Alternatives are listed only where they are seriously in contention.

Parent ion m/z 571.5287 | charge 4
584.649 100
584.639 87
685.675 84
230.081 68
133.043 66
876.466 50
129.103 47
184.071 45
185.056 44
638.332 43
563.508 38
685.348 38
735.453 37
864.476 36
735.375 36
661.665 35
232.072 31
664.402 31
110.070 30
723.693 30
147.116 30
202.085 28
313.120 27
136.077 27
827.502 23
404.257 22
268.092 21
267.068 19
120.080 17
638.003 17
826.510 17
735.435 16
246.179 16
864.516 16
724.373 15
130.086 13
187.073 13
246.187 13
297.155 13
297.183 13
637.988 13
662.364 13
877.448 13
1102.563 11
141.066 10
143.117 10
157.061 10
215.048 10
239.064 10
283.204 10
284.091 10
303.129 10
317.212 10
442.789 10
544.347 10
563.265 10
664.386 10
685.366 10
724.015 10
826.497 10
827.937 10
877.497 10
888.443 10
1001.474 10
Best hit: NDAAC[+57.0215]PGKGFYTHEAFISAVK, probability 99%
Chemical formula: C102H151N27O31S | Monoisotopic mass: 2282.0790 Da | Bonds covered: 15 of 20 | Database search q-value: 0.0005 | From protein: Chitinase (chit1b, Q9FS45) | Protein's organism: Vitis vinifera | Observed mass: 2282.086 Da
Fragment assignments:
110.070,immonium H
120.080,immonium F
129.103,y(1)-H2O
130.086,y(1)-NH3
133.043,immonium C(cam)
136.077,immonium Y
147.116,y(1)
187.073,internal DA
202.085,a(2)
230.081,b(2)
232.072,internal AC[+57.0215]
246.179,y(2)
284.091,b(3)-NH3
317.212,y(3)
404.257,y(4)
584.639,y(16) 3+
637.988,y(17) 3+
661.665,y(18) 3+
664.402,y(6)
685.348,y(19) 3+
685.675,y(19) 3+ M+1
723.693,y(20) 3+
735.375,y(13) 2+
735.435,y(7)
827.937,y(15) 2+
864.476,y(8)
876.466,y(16) 2+
1102.563,y(10)

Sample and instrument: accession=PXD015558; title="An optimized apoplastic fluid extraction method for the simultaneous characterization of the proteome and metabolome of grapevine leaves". The sample is from Vitis vinifera. The sample: material: leaf apoplastic fluid; extract: apoplastic proteins, methanol/ammonium acetate precipitated, in-gel trypsin digest. Proteolytic enzyme: trypsin. These spectra were measured on TripleTOF 6600.